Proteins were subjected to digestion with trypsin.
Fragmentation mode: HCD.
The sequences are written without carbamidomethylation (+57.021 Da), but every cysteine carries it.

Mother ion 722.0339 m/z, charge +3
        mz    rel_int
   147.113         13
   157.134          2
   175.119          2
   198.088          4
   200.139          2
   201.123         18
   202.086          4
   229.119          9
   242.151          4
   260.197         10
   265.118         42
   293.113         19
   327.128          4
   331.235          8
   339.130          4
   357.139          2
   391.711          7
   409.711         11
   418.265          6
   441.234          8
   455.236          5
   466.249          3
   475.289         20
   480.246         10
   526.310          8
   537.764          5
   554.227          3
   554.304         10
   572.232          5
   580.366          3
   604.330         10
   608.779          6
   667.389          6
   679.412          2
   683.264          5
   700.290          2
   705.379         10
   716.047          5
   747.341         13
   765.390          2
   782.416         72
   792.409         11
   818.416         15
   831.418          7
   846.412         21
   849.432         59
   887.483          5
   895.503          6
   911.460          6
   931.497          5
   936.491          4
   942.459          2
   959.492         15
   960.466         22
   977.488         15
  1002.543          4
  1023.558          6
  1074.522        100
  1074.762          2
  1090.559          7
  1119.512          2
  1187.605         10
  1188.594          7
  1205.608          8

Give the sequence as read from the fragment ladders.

The precursor, m/z 722.0339 with charge state 3+, has neutral mass 2163.080 Da.

The y series goes from the C-terminus, and its starting value is water plus a proton (19.018):
y1 147.113: +128.095 = K
y2 260.197: +113.084 = L/I
y3 331.235: +71.038 = A
y4 418.265: +87.030 = S
y5 475.289: +57.024 = G
y6 604.330: +129.041 = E
y7 705.379: +101.049 = T
y8 792.409: +87.030 = S
y9 849.432: +57.023 = G
y10 977.488: +128.056 = Q
y12 1205.608: +228.120 = perhaps D + L/I, or E + V (order unknown)
Whole peptide (MH+) minus the last y ion: 958.48 = a gap, left open

Reading from the N-terminal end, the b series starts at a proton (1.007):
b2 293.113: +292.106 = perhaps E + Y (order unknown)
b 747.341: +454.228 = a gap, left open
b 846.412: +99.071 = V
b 959.492: +113.080 = L/I
b 1074.522: +115.030 = D
b 1187.605: +113.083 = L/I

So far the sequence reads [gap 292.106][gap 454.228]VLDLQGSTEGSALK, with masses in place of the unread parts. Any L could be I.

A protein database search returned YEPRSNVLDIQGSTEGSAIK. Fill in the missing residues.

292.106: YE, 292.106 by calculation
454.228: PRSN, 454.229 by calculation
The whole peptide comes to 2163.081 Da, against 2163.080 measured.

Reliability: very strong
Interpreted peaks: 147.113 -> y1, 201.123 -> y4-17(2+), 229.119 -> int. LD, 242.151 -> int. IQ, 260.197 -> y2, 265.118 -> a2, 293.113 -> b2, 331.235 -> y3, 418.265 -> y4, 455.236 -> int. PRSN, 475.289 -> y5, 480.246 -> b8(2+), 537.764 -> b9(2+), 554.304 -> int. PRSNV, 604.330 -> y6, 667.389 -> int. PRSNVL, 705.379 -> y7, 747.341 -> b6, 792.409 -> y8, 818.416 -> a7, 831.418 -> y9-18, 846.412 -> b7, 849.432 -> y9, 931.497 -> a8, 936.491 -> y18(2+), 942.459 -> b8-17, 959.492 -> b8, 960.466 -> y10-17, 977.488 -> y10, 1074.522 -> b9, 1187.605 -> b10, 1205.608 -> y12